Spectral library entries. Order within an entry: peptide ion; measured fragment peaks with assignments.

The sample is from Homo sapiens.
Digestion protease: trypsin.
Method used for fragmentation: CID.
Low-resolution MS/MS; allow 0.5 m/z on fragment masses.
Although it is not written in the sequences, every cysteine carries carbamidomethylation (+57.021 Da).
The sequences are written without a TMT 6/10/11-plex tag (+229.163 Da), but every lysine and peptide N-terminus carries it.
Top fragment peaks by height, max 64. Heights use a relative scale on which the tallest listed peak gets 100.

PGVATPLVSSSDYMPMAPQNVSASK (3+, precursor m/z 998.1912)
376.27[10] y1;
377.18[6];
463.28[9] y2;
483.17[10] b3;
505.32[8];
530.55[23] y8++;
554.30[6] b4;
566.06[16] y9++;
604.62[12];
612.51[9];
621.36[36] y4;
622.49[10] y4 isotope;
655.32[23] b5;
656.29[6] b5 isotope;
662.17[8];
671.00[24] b12++;
680.13[100] y11++;
686.34[6];
720.27[6] y5;
738.45[6];
745.69[23] y12++;
752.66[46] b13++;
809.03[6] b14-H2O++;
818.20[24] b14++ or y13-H2O++;
834.72[13];
865.37[9] b7;
866.34[7];
867.09[7];
923.49[31];
932.72[9];
964.50[36] b8;
965.60[22] b8 isotope;
966.46[8];
967.49[28] b17++;
968.36[22];
970.18[8];
971.55[8] y16++;
972.51[7];
980.61[21];
1051.45[6] b9;
1059.50[70] y8;
1060.66[53] y8 isotope;
1130.26[16];
1131.58[9];
1162.61[12];
1186.94[29] b21++;
1187.67[21];
1206.17[8];
1243.70[6] y10-H2O;
1257.47[8];
1262.59[5];
1340.68[6];
1341.67[8] y11-NH3;
1358.71[47] y11;
1359.73[47] y11 isotope;
1360.93[14];
1384.13[8];
1385.16[20];
1503.82[8] b13;
1504.86[9] b13 isotope;
1634.90[35] b14;
1635.87[47];
1637.05[22];
1935.25[13]
Certainty: confident, 99%

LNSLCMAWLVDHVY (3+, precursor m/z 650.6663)
281.06[4] y2;
328.98[3];
340.88[2];
354.92[2];
376.18[6];
418.15[3] y3;
419.15[2];
428.95[8];
457.40[2];
473.21[4];
474.42[3];
475.10[3];
501.92[2];
509.24[2];
510.44[12] b7++;
511.33[2];
526.24[2];
533.13[5] y4;
534.17[3];
536.18[2];
537.20[2];
538.29[2];
544.14[2] b3;
557.53[12];
563.27[2];
576.86[2];
581.21[5];
589.07[2];
601.26[2];
603.53[12] b8++;
615.32[2];
616.27[2];
618.22[4];
624.24[5];
627.21[2];
629.65[2];
632.12[16] y5;
633.17[18];
634.31[4];
635.18[2];
636.91[2];
638.11[2];
639.46[2];
642.04[11];
657.25[2] b4;
660.18[7];
709.74[5];
711.02[2];
742.21[2];
745.24[5] y6;
746.11[4];
817.16[3];
818.19[2];
835.76[31] b12++;
836.62[6];
884.56[2];
885.44[100] b13++;
908.99[2];
931.20[3];
932.12[5];
948.48[2];
1003.17[2];
1019.52[8] b7;
1020.34[4] b7 isotope
Certainty: confident, 99%

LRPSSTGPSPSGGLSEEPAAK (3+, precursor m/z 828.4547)
362.23[5];
376.49[22];
390.21[11];
447.20[12] y2;
463.22[6];
503.25[5];
518.27[8] y3;
550.19[13];
557.01[6];
604.18[7];
615.28[99] y4;
616.32[35] y4 isotope;
617.17[7];
649.01[6] b11++;
663.33[7];
677.88[7];
686.25[5] y12++;
705.49[6];
706.39[16];
726.33[8] y5-H2O;
727.17[6];
744.42[20] y5;
745.41[9] y5 isotope;
748.50[10];
749.25[7];
750.42[5];
762.71[29] b14++;
764.39[18];
770.83[6];
783.33[6];
796.91[27] b15-H2O++;
805.49[10];
806.60[20];
808.40[6];
810.83[31];
812.84[6];
814.48[6];
816.62[5];
817.27[5];
819.66[14];
820.29[17];
861.92[6];
870.88[38] b16++;
873.37[9] y6;
893.35[11];
921.51[15];
926.04[7] b17-H2O++;
935.38[100] b17++;
960.42[19] y7;
961.34[11] y7 isotope;
994.36[9];
1053.46[10];
1054.87[5];
1112.48[11] b9 or y9-H2O;
1113.50[11] y9-NH3;
1154.46[13];
1163.90[5];
1164.77[10];
1267.57[6];
1427.74[5];
1498.76[5];
1499.75[8];
1500.71[6];
1501.74[8]
Certainty: confident, 99%

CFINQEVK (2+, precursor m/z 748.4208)
230.13[23];
362.16[13] a1;
376.21[70] y1;
377.27[7] y1 isotope;
390.22[30] b1;
433.23[6];
434.23[17];
435.27[8];
446.21[6];
473.29[6];
475.24[48] y2;
476.22[6] y2 isotope;
490.29[24];
504.20[7];
509.24[12] a2;
537.12[39] b2;
538.05[10] b2 isotope;
566.20[7];
567.23[17];
585.19[14];
586.26[9];
590.31[8];
591.35[8];
601.01[6];
603.30[8];
604.36[21] y3;
622.28[12] a3;
637.23[6];
650.22[46] b3;
651.08[10] b3 isotope;
681.78[12];
702.76[13];
704.30[6];
715.19[13];
716.37[8];
718.92[6];
720.26[7];
730.34[54];
731.31[11];
732.29[48] y4;
734.01[7];
734.84[29];
736.45[6] a4;
739.72[100] precursor-H2O++;
764.25[20] b4;
781.31[6];
829.32[11] y5-NH3;
846.57[64] y5;
892.44[19] b5;
959.36[24] y6;
1006.35[13];
1007.24[6];
1021.41[44] b6;
1022.68[11];
1104.48[7];
1106.52[31] y7;
1120.67[44] b7;
1138.58[8];
1266.52[14];
1337.64[19];
1338.67[47];
1339.66[25];
1340.73[24];
1341.81[18]
Certainty: confident, 99%